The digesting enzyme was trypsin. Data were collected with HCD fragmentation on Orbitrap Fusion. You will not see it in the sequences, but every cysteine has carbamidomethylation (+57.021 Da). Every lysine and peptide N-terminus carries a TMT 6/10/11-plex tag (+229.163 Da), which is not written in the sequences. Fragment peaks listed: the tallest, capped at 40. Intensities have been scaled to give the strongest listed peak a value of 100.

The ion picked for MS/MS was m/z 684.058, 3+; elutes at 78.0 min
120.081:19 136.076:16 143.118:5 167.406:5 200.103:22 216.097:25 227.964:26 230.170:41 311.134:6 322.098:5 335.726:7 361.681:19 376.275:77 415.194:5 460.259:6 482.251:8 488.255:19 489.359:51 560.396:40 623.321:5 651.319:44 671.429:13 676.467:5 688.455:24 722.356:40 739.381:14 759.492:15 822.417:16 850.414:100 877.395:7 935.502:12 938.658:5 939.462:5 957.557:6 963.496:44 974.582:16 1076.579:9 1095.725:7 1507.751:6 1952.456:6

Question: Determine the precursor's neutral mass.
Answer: Applying (m/z − 1.00728) × 3 yields 2049.152 Da.

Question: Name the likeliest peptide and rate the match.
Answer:
#1 EEYAQLISQAQAIK - 0.99

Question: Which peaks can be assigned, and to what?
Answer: 376.275 = y1, 489.359 = y2, 560.396 = y3, 688.455 = y4, 759.492 = y5, 974.582 = y7, 488.255 = b2, 651.319 = b3, 722.356 = b4, 850.414 = b5, 963.496 = b6, 1076.579 = b7, 671.429 = y4-NH3, 957.557 = y7-NH3, 460.259 = a2, 623.321 = a3, 822.417 = a5, 935.502 = a6, 200.103 = internal-AQ, 216.097 = internal-SQ, 415.194 = internal-SQAQ, 136.076 = imm. Y, 230.170 = cleaved tag

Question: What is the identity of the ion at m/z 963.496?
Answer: m/z 963.496 is labelled b6, which refers to the first 6 residues (EEYAQL), charge 1+.

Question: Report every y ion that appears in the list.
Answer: y1, y2, y3, y4, y5 and y7.

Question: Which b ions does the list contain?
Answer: b2, b3, b4, b5, b6 and b7.